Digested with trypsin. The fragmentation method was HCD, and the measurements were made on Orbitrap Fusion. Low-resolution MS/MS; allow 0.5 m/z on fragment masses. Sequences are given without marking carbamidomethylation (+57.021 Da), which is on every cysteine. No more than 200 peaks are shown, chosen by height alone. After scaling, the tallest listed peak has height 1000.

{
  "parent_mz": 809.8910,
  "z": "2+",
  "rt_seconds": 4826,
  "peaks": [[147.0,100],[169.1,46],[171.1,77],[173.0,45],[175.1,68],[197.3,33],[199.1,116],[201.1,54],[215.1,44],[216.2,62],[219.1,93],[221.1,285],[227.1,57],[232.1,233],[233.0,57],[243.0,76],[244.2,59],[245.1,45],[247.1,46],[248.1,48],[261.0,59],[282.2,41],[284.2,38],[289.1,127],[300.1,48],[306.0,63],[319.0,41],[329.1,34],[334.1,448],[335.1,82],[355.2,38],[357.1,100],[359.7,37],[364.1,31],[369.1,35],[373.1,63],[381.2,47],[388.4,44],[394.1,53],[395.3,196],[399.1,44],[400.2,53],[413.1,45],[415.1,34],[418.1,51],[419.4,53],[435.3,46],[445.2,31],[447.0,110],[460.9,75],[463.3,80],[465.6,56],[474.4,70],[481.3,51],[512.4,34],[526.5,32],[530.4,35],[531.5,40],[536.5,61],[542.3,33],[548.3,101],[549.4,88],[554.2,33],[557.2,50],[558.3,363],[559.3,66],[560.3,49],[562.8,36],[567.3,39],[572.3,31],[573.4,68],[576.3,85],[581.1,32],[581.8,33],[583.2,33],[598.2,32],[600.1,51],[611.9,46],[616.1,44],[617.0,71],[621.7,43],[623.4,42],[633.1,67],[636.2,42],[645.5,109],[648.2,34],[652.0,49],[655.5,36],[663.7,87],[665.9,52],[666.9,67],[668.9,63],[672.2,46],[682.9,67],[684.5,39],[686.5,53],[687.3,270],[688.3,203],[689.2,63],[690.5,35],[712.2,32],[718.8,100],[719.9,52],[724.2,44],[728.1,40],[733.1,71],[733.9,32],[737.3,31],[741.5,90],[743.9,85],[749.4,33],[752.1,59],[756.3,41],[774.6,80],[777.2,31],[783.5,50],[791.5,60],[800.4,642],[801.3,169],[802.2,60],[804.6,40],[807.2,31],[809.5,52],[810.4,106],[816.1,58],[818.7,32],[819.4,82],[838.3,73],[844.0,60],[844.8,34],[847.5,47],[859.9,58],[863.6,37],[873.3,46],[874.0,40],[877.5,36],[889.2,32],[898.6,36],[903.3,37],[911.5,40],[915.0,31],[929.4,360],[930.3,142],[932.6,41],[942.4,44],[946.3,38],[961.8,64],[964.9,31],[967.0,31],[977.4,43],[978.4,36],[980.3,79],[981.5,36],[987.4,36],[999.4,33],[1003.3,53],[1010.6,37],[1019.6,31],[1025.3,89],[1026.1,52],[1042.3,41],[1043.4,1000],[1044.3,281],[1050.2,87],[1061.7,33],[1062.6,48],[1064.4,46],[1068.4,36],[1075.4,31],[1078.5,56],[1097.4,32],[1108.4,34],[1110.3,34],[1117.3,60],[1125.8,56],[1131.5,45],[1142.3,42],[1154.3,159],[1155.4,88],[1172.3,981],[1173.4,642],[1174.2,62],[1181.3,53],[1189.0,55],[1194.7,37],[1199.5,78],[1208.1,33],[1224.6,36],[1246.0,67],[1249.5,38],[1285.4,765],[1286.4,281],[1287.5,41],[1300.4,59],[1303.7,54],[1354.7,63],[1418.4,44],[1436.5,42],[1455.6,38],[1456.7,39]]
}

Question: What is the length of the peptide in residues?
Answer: Residues: 13.

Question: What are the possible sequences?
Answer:
1. YGILENELEYYGR 99%

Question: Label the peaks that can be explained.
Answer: y1 175.1, b2 221.1, y2 232.1, b3 334.1, y3 395.3, b4 447.0, a5 548.3, y4 558.3, y4 M+1 559.3, b5 576.3, y5 687.3, y6 800.4, y6 M+1 801.3, b7 819.4, y7 929.4, y7 M+1 930.3, y8-H2O 1025.3, y8-H2O M+1 1026.1, y8 1043.4, y8 M+1 1044.3, y9-H2O 1154.3, y9-H2O M+1 1155.4, y9 1172.3, y9 M+1 1173.4, b10 1224.6, y10 1285.4, y10 M+1 1286.4, y12 1455.6, y12 M+1 1456.7

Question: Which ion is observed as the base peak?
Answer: m/z 1043.4 is due to y8, that is, the last 8 residues (NELEYYGR), charge 1+.

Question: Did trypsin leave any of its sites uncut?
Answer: Zero.